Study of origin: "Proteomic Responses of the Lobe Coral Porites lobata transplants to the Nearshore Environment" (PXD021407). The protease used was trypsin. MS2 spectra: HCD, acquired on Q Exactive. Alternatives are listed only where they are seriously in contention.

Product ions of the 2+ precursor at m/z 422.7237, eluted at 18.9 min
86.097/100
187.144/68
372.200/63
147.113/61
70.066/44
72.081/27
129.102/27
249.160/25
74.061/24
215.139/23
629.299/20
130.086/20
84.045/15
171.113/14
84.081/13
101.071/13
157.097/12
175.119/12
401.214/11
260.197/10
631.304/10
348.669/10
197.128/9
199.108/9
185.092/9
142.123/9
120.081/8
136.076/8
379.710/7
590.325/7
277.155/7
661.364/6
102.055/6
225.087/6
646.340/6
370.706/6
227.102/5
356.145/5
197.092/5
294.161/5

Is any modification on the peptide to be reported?
Negative.

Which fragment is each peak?
86.097  imm. L/I
372.200  y6^2+
147.113  y1
70.066  imm. P
129.102  y1-H2O
74.061  a1
130.086  y1-NH3
84.045  imm. E-H2O
171.113  a2
84.081  imm. K-NH3
101.071  imm. Q
199.108  b2
102.055  imm. E
646.340  y5
227.102  internal-PE
356.145  internal-PEE

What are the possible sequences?
TPEEIQK
How sure: 90%
Close rivals: none found